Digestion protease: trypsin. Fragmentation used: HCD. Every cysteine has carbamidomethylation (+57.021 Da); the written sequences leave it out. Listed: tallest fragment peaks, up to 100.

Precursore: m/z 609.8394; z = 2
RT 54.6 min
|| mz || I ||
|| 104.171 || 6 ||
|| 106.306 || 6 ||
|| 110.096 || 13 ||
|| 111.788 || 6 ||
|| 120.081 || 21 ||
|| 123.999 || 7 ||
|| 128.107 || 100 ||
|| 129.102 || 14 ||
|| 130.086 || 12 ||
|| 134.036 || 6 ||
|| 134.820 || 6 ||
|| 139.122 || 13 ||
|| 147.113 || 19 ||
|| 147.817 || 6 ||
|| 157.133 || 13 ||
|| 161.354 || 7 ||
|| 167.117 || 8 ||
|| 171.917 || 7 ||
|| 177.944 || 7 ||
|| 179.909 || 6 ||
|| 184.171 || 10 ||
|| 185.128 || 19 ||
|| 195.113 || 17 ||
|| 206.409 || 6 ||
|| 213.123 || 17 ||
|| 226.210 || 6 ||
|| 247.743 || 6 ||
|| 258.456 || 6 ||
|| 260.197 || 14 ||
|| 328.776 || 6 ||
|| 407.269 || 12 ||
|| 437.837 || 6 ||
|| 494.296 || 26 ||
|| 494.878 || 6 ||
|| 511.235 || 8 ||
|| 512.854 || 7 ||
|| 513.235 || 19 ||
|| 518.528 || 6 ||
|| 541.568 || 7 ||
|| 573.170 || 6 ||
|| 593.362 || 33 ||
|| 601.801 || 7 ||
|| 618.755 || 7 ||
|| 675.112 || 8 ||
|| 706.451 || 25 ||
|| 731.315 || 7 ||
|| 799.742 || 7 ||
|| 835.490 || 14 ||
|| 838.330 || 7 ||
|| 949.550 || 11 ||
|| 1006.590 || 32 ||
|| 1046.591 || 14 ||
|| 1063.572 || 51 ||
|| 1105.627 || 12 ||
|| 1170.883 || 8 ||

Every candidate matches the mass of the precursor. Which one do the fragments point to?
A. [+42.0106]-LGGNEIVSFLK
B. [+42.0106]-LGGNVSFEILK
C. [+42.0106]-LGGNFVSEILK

A.

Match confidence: 99%
Marked peaks:
| m/z | ion |
|---|---|
| 120.081 | imm. F |
| 128.107 | a1 |
| 129.102 | y1-H2O |
| 130.086 | y1-NH3 |
| 147.113 | y1 |
| 185.128 | a2 |
| 195.113 | b2-H2O |
| 213.123 | b2 |
| 260.197 | y2 |
| 407.269 | y3 |
| 494.296 | y4 |
| 513.235 | b5 |
| 593.362 | y5 |
| 706.451 | y6 |
| 835.490 | y7 |
| 949.550 | y8 |
| 1063.572 | y10 |